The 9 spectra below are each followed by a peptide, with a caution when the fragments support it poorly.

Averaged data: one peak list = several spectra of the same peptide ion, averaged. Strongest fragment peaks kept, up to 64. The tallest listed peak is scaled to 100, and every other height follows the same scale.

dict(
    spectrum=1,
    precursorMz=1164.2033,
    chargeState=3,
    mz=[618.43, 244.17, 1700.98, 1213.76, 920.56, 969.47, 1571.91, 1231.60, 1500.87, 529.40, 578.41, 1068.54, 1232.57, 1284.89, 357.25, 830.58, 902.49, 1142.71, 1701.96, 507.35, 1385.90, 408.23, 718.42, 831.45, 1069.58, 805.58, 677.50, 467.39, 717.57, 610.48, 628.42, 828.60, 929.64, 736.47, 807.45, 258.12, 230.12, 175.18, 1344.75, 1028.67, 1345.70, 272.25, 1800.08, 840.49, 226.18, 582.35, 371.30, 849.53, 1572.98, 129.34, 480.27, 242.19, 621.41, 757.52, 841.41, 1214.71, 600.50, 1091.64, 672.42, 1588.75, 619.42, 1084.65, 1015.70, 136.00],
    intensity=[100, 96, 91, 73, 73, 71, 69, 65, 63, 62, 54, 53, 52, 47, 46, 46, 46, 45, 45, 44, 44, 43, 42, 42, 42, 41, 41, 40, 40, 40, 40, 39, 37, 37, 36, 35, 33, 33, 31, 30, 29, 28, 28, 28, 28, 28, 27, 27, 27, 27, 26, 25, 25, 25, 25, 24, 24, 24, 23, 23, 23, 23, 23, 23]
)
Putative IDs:
1. PYM[+15.9949]VAVQSNNVSAVNEALNELYVEEEDYER | 90%
Matched peaks: 1700.98 [y13], 969.47 [y7], 1231.60 [y9], 578.41 [b5], 1068.54 [y8], 1232.57 [y9 isotope], 1701.96 [y13 isotope], 507.35 [b4], 408.23 [b3], 1069.58 [y8 isotope], 805.58 [b7], 677.50 [b6], 467.39 [y3], 175.18 [y1], 1344.75 [y10], 1345.70 [y10 isotope], 840.49 [y6], 582.35 [y4], 136.00 [Imm-Y]

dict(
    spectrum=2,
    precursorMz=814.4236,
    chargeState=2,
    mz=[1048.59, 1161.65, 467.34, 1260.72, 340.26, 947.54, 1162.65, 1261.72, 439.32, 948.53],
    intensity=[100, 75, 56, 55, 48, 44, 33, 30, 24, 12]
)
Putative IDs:
1. PGGGVVITSVESGGNAAR | 60%
2. none of these | 40%
Matched peaks: 1048.59 [y11], 1161.65 [y12], 467.34 [b6], 1260.72 [y13], 340.26 [a5], 947.54 [y10], 1162.65 [y12 isotope], 1261.72 [y13 isotope], 439.32 [a6], 948.53 [y10 isotope]

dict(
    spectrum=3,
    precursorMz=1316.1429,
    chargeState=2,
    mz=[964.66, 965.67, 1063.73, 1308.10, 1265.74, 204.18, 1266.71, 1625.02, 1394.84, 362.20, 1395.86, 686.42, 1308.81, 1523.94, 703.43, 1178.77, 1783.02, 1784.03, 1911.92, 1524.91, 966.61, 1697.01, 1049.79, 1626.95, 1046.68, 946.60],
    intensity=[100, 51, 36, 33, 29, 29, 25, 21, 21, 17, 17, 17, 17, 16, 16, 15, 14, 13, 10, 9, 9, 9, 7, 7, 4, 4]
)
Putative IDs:
1. QIYESVESATEESDVPTLIVHER | 90%
Matched peaks: 964.66 [y8], 965.67 [y8 isotope], 1063.73 [y9], 1308.10 [precursor-NH3++], 1265.74 [y11], 1266.71 [y11 isotope], 1625.02 [y14], 1394.84 [y12], 1395.86 [y12 isotope], 1523.94 [y13], 703.43 [b6-NH3], 1178.77 [y10], 1783.02 [y16], 1784.03 [y16 isotope], 1911.92 [y17], 1524.91 [y13 isotope], 1049.79 [y19++], 1046.68 [y9-NH3], 946.60 [y8-H2O]

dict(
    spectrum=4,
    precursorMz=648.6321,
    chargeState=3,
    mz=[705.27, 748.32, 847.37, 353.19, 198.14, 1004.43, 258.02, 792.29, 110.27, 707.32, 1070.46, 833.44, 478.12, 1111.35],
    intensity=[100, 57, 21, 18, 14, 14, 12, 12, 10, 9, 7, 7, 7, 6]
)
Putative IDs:
1. PQHDADFGWGKPQSMSR | 60%
2. none of these | 40%
Matched peaks: 705.27 [y6], 353.19 [y6++], 198.14 [a2], 110.27 [Imm-H], 833.44 [y7], 478.12 [b4], 1111.35 [b10]

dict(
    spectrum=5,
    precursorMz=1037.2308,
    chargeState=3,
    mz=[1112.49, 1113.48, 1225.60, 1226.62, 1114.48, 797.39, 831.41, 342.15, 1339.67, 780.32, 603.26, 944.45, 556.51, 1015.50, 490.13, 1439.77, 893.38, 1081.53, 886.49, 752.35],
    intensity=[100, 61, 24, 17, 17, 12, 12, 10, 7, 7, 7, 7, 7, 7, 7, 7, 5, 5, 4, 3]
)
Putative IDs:
1. LDQVNQVIGIDFLSQTLLPAIVELAEDR | 90%
Matched peaks: 1112.49 [y10], 1113.48 [y10 isotope], 1225.60 [y11], 1226.62 [y11 isotope], 797.39 [b7], 831.41 [y7], 780.32 [b7-NH3], 603.26 [y5], 944.45 [y8], 490.13 [y4], 1439.77 [y13], 893.38 [b8-NH3], 886.49 [b16++]

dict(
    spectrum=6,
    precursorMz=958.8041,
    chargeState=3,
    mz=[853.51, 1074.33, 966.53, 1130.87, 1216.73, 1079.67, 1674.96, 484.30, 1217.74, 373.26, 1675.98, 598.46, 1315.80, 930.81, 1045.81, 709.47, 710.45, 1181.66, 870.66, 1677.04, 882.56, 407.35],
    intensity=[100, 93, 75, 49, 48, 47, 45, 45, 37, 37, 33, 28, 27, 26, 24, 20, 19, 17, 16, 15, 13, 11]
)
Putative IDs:
1. QMLELLGDDNAPFDVHLIGGFADASTK | 90%
Matched peaks: 853.51 [y9], 1074.33 [y21++], 966.53 [y10], 1130.87 [y22++], 1216.73 [y12], 1079.67 [y11], 1674.96 [y16], 1217.74 [y12 isotope], 373.26 [b3], 1675.98 [y16 isotope], 598.46 [b5-NH3], 1315.80 [y13], 930.81 [y18++], 1045.81 [y20++], 882.56 [b8-H2O]

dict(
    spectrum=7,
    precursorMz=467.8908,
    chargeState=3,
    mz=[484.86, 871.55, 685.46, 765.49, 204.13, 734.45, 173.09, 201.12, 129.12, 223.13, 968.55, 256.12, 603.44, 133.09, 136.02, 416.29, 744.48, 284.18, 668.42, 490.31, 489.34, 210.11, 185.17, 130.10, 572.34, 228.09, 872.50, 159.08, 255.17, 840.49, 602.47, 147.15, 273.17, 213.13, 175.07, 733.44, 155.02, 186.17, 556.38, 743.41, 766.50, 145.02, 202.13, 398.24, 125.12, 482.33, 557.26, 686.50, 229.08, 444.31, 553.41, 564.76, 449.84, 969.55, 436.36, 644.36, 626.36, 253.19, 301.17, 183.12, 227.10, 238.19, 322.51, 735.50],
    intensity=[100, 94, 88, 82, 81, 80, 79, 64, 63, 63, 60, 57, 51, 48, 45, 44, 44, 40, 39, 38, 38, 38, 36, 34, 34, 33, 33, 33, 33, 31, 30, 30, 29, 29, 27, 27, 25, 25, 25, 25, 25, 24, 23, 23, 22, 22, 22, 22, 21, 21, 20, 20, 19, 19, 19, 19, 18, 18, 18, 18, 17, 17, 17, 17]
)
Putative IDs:
1. N[+0.9840]GTC[+57.0215]PWLRPDGK | 99%
Matched peaks: 484.86 [y8++], 871.55 [y7], 685.46 [y6], 204.13 [y2], 173.09 [b2], 129.12 [y1-H2O], 968.55 [y8], 256.12 [b3-H2O], 416.29 [y4], 572.34 [y5], 872.50 [y7 isotope], 159.08 [Imm-W], 147.15 [y1], 155.02 [b2-H2O], 145.02 [a2], 398.24 [y4-H2O], 686.50 [y6 isotope], 564.76 [y9++], 969.55 [y8 isotope], 436.36 [y7++], 301.17 [y3-H2O]

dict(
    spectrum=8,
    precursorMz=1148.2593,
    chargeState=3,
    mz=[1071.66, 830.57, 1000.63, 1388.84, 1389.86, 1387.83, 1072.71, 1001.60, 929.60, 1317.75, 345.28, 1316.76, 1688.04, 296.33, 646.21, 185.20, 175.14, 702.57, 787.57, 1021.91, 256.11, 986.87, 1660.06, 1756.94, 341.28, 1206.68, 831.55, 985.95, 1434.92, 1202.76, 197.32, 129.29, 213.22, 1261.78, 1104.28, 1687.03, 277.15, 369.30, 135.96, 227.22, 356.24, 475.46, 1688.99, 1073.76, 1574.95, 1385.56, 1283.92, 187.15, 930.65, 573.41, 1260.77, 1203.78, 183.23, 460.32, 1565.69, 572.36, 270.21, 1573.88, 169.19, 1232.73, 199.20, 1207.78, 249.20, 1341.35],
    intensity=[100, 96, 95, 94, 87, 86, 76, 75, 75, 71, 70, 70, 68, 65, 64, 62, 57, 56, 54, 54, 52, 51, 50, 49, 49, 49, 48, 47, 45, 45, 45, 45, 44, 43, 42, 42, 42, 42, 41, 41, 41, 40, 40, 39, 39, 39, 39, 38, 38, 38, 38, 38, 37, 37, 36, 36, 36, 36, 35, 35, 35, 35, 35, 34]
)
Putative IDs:
1. LTVFDVSDNRLQGQLPSAIAN[+0.9840]MAAVQELDVAR | 55%
2. LTVFDVSDNRLQGQLPSAIANMAAVQ[+0.9840]ELDVAR | 20%
3. LTVFDVSDNRLQ[+0.9840]GQLPSAIANMAAVQELDVAR | 10%
4. LTVFDVSDN[+0.9840]RLQGQLPSAIANMAAVQELDVAR | 10%
The peaks do not settle the modification site.
Matched peaks for the leading candidate: 1071.66 [y10], 830.57 [y7], 1000.63 [y9], 1388.84 [b12 or y13], 1072.71 [y10 isotope], 1001.60 [y9 isotope], 929.60 [y8], 1317.75 [y12], 345.28 [y3], 296.33 [b3-H2O], 175.14 [y1], 702.57 [y6], 1660.06 [y16], 1756.94 [y17], 831.55 [y7 isotope], 1202.76 [y11], 1687.03 [b15], 1574.95 [b14 isotope], 1283.92 [y24++], 187.15 [a2], 930.65 [y8 isotope], 573.41 [y5], 1260.77 [b11], 1203.78 [y11 isotope], 460.32 [y4], 1565.69 [y29++], 1573.88 [b14], 1341.35 [y25++]

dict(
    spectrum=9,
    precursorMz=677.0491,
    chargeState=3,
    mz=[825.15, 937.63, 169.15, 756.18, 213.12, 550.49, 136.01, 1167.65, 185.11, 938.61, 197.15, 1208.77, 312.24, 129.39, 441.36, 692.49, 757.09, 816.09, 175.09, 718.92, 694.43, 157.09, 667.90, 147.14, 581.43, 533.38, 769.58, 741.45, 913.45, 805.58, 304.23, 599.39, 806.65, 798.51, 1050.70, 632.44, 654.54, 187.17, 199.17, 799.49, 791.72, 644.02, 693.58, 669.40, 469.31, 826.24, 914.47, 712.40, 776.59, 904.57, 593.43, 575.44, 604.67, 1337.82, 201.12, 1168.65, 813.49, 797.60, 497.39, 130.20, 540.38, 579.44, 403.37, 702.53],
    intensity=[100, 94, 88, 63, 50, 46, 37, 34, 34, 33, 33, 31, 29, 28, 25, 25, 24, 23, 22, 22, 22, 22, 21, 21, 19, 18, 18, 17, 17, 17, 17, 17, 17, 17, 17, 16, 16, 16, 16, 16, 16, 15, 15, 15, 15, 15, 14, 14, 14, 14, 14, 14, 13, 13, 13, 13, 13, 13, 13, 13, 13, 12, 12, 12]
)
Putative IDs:
1. LAPVPDVEGTLPAHVSTVVK | 99%
Matched peaks: 825.15 [y16++], 937.63 [y9], 550.49 [y16+++], 185.11 [b2], 938.61 [y9 isotope], 1208.77 [y12], 692.49 [b7], 816.09 [y16-H2O++], 718.92 [y14++], 147.14 [y1], 533.38 [y5], 769.58 [y7], 1050.70 [y10], 632.44 [y6], 669.40 [y13++], 469.31 [y9++], 776.59 [y15++], 593.43 [b6], 575.44 [b6-H2O], 1337.82 [y13]

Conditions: Species of origin: Zea mays. These are HCD spectra. Fragment m/z values are accurate only to about 0.5.